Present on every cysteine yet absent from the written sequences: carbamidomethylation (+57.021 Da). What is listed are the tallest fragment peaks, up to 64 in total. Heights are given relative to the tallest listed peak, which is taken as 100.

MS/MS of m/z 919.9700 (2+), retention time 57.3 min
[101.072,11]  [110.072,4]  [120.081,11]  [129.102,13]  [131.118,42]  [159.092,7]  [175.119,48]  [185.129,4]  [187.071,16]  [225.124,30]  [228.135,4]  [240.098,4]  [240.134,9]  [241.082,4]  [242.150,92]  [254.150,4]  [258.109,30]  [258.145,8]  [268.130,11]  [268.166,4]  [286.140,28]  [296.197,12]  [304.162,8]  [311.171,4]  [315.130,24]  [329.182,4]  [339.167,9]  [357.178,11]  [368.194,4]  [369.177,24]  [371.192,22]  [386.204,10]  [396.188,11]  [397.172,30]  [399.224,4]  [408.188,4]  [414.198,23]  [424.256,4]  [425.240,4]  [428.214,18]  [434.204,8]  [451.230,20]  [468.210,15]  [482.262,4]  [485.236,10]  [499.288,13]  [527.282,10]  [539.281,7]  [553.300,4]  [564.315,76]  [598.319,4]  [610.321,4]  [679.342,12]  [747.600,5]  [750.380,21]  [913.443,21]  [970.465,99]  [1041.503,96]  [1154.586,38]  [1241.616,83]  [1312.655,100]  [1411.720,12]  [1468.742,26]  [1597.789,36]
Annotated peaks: y1 +R (175.119) | y2 +E (304.162) | y3 +F (451.230) | y4 +I (564.315) | y5 +D (679.342) | y6 +A (750.380) | y7 +Y (913.443) | y8 +G (970.465) | y9 +A (1041.503) | y10 +L (1154.586) | y11 +S (1241.616) | y12 +A (1312.655) | y13 +V (1411.720) | y14 +G (1468.742) | y15 +E (1597.789) | b2 +IQ (242.150) | b3 +E (371.192) | b4 +G (428.214) | b5 +V (527.282) | b6 +A (598.319) | y3-NH3 (434.204) | b2-NH3 (225.124) | a5 (499.288) | internal LA (185.129) | internal EG (187.071) | internal GVA (228.135) | internal QE-H2O (240.098) | internal VAS-H2O (240.134) | internal QE (258.109) | internal VAS (258.145) | internal EGV-H2O (268.130) | internal EGV (286.140) | internal QEG (315.130) | internal SLAG (329.182) | internal EGVA (357.178) | internal QEGV (414.198) | Imm-Q (101.072) | Imm-F (120.081)
Candidate: IQEGVASLAGYADIFER
Assignment confidence: almost certain, 99%
Molecular formula: C82H127N21O27 | Explained intensity: 82% | Backbone bonds with an ion: 15 of 16 | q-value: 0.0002 | Neutral mass: 1837.925 Da

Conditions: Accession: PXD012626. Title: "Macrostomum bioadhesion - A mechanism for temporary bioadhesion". Taxon: Macrostomum lignano. Experimental condition: strain: DV1; material: tail tissue; extract: deglycosylated. The digestion used trypsin. Fragment spectra were generated by HCD and measured on Q Exactive.